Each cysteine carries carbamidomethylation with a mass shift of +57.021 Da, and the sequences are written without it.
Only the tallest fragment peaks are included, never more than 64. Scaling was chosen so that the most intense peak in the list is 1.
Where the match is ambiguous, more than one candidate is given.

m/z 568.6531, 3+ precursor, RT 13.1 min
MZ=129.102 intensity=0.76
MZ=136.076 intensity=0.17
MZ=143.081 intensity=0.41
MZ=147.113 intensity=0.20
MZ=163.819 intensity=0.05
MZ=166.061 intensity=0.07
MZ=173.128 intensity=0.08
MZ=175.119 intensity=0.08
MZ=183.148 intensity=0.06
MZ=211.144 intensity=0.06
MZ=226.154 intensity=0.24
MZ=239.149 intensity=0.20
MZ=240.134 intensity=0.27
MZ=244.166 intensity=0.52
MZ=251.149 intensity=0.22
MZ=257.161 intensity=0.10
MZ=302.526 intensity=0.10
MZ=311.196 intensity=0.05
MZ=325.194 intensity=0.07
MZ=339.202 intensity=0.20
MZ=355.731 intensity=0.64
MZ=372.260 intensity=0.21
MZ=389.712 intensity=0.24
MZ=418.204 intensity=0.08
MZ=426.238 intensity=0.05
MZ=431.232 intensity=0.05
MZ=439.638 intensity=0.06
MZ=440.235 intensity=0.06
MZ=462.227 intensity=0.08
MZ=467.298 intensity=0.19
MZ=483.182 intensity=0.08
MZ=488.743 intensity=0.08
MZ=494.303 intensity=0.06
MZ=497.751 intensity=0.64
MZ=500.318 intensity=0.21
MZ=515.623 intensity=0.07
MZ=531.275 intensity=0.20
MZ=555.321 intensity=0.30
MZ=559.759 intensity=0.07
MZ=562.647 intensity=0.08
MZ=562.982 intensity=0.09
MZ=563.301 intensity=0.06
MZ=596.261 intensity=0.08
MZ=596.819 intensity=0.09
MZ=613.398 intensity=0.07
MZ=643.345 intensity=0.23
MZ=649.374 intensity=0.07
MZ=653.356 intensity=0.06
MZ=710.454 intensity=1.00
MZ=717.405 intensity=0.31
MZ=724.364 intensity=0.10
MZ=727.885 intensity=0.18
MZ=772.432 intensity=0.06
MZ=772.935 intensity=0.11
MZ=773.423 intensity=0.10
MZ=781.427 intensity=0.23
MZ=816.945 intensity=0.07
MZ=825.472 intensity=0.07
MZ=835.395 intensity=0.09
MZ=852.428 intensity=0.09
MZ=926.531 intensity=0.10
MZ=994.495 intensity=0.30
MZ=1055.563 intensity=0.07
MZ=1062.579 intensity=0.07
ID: AAQKLHETDPLQKPK
How sure: 0.99
Competing matches: n/a
Molecular formula: C75H126N22O23
Error: +0.5 ppm
Cleavages seen: 14 of 14
Ion assignments: 129.102 y1-H2O, 143.081 b2, 147.113 y1, 183.148 int PL-CO, 211.144 int PL, 226.154 y2-H2O, 244.166 y2, 251.149 int LH, 257.161 int QK, 325.194 b6++, 339.202 int PLQ, 355.731 y6++, 372.260 y3, 389.712 b7++, 431.232 b8-H2O++, 440.235 b8++, 467.298 int PLQK, 483.182 int HETD, 488.743 b9-H2O++, 494.303 b5-H2O, 497.751 b9++, 500.318 y4, 562.647 precursor-H2O+++, 562.982 precursor-NH3+++, 596.819 y10++, 613.398 y5, 649.374 b6, 653.356 y11++, 710.454 y6, 717.405 y12++, 772.432 y13-H2O++, 772.935 y13-NH3++, 781.427 y13++, 816.945 y14++, 825.472 y7, 926.531 y8, 994.495 b9, 1055.563 y9

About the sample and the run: Protein digestion was performed with trypsin. For these measurements the instrument was Q Exactive HF.